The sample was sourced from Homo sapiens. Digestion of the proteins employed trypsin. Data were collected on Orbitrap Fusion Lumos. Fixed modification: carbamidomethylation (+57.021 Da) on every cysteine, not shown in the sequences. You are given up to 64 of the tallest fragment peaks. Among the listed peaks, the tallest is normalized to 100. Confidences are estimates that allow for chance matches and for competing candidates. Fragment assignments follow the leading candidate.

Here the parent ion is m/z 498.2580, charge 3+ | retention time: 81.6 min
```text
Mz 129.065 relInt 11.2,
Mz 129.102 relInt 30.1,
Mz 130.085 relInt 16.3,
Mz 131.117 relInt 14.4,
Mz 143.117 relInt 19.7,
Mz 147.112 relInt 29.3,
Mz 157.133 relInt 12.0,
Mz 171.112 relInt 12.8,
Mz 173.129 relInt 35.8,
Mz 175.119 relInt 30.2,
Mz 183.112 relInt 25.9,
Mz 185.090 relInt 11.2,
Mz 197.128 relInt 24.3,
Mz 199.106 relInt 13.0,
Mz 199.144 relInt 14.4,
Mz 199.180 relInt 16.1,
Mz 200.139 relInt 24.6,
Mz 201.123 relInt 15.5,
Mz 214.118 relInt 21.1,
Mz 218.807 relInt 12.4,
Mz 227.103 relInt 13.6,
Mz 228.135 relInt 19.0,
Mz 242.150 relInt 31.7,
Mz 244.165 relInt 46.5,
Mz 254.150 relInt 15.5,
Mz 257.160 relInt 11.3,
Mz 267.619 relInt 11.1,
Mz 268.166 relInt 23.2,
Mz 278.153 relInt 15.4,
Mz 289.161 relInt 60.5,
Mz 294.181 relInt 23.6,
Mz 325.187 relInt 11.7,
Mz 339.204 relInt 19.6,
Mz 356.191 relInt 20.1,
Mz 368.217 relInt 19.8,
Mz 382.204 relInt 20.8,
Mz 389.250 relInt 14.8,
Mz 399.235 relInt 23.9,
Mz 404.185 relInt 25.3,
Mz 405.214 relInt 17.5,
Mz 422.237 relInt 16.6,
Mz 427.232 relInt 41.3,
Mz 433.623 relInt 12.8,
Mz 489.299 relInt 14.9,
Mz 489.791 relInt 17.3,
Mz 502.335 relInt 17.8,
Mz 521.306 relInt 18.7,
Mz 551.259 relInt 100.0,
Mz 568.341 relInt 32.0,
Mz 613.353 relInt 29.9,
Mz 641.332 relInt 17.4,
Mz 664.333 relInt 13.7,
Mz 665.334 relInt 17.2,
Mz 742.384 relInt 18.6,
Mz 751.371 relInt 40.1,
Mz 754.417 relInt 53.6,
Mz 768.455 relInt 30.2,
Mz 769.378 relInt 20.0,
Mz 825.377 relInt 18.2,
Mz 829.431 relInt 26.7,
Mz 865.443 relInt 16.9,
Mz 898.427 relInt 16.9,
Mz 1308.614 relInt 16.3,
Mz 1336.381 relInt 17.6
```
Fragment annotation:
- 175.119: y1
- 289.161: y2
- 404.185: y3
- 551.259: y4
- 664.333: y5
- 751.371: y6
- 613.353: b5
- 742.384: b6
- 829.431: b7
- 267.619: y4-17^2+
What it could be:
- KLEEIESLFDNR | 0.99
Theoretical neutral mass: 1491.7569 Da
Intensity explained: 24%
Neutral mass: 1491.752 Da